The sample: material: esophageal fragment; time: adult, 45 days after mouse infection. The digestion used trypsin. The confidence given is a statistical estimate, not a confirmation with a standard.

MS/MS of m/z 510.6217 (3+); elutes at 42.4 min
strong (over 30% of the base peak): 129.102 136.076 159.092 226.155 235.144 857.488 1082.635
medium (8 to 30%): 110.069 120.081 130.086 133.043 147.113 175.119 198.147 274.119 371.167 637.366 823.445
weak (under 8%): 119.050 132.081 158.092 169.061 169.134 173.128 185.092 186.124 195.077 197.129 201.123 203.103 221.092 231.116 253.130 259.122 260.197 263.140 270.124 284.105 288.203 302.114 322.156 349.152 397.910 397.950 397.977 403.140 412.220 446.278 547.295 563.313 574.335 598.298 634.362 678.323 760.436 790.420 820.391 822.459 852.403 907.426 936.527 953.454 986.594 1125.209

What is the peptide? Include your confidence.
VYGQPKPSVQWLK
Estimated confidence: 99%

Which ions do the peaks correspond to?
Imm-Y = 136.076, y7 = 857.488, y1-H2O = 129.102, y9 = 1082.635, int. PK = 226.155, a2 = 235.144, Imm-W = 159.092, y1 = 147.113, int. PKPSVQ = 637.366, y1-NH3 = 130.086, int. PSVQ = 412.220, y3 = 446.278, y4 = 574.335, y2 = 260.197, int. PS = 185.092, int. PSVQW = 598.298, b2 = 263.140, y6 = 760.436, int. YGQ = 349.152, int. YG = 221.092, y11^2+ = 634.362

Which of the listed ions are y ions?
y1, y2, y3, y4, y6, y7, y9 and y11.

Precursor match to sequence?
Calculation gives m/z 510.6207, hence an error of +2.0 ppm.